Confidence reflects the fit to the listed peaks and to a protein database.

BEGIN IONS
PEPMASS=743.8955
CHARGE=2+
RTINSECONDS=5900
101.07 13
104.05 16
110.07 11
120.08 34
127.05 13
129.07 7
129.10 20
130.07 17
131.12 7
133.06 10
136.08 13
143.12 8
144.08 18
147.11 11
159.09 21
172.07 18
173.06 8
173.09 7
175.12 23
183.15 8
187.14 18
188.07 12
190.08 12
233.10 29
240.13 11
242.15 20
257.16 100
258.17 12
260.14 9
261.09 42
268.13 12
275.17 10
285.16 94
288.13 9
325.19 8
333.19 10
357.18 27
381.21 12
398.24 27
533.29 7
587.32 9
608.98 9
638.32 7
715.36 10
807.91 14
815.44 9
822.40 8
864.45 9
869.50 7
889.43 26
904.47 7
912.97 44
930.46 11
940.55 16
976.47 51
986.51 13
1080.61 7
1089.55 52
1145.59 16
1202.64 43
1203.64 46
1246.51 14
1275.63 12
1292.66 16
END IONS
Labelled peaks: 101.07 = Q immonium | 144.08 = a1 | 172.07 = b1 | 175.12 = y1 | 257.16 = a2 | 268.13 = b2-NH3 | 285.16 = b2 | 333.19 = y3 | 381.21 = b3-NH3 | 398.24 = b3 | 889.43 = y8 | 976.47 = y9 | 1089.55 = y10 | 1202.64 = y11 | 1203.64 = y11 M+1
ID: (+57.02)-NLLLSGEQLEASR [0.70] or anything else [0.30]
Observed mass: 1485.776 Da

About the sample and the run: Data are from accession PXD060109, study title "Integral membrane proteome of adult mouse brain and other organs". Source species: Mus musculus. Sample conditions: genotype: wild type; material: bladder; extract: integral membrane fraction (carbonate-extracted); time: adult. Enzyme: trypsin.